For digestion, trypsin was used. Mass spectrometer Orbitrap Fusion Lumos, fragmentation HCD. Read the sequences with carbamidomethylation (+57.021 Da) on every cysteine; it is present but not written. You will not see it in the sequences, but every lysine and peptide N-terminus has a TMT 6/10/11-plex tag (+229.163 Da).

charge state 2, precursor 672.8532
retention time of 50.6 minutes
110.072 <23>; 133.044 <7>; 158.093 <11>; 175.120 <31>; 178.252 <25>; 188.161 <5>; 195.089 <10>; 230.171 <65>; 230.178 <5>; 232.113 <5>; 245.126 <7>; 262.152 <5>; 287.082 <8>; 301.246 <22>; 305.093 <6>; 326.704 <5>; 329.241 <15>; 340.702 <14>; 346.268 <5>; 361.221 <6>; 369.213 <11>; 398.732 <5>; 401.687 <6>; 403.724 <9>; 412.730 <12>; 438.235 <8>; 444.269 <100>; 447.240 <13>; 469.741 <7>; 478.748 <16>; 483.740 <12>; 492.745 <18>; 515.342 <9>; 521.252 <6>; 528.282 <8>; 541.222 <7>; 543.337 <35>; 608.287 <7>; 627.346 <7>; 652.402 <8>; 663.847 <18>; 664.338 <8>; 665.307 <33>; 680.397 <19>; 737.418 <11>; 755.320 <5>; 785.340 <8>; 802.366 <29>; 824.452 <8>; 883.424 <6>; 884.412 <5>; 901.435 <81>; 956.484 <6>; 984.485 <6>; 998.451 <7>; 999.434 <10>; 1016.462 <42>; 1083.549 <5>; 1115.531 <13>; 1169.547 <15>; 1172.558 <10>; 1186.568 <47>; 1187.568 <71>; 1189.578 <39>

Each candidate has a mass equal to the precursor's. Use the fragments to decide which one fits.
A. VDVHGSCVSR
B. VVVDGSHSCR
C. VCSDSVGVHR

A

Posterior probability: 99%
Fragment assignments:
- imm H, 110.072
- imm C(cam), 133.044
- y1-NH3, 158.093
- y1, 175.120
- HG internal, 195.089
- whole tag, 230.171
- y2-NH3, 245.126
- y2, 262.152
- GSC-H2O internal, 287.082
- a1, 301.246
- GSC internal, 305.093
- b1, 329.241
- y3, 361.221
- b5²⁺, 369.213
- y7²⁺, 401.687
- b6-H2O²⁺, 403.724
- b6²⁺, 412.730
- b2, 444.269
- b7-H2O²⁺, 483.740
- b7²⁺, 492.745
- a3, 515.342
- y4, 521.252
- b3, 543.337
- y5, 608.287
- a4, 652.402
- precursor-H2O²⁺, 663.847
- precursor-NH3²⁺, 664.338
- y6, 665.307
- b4, 680.397
- b5, 737.418
- y7-NH3, 785.340
- y7, 802.366
- b6, 824.452
- y8-H2O, 883.424
- y8-NH3, 884.412
- y8, 901.435
- a7, 956.484
- b7, 984.485
- y9-H2O, 998.451
- y9-NH3, 999.434
- y9, 1016.462
- b8, 1083.549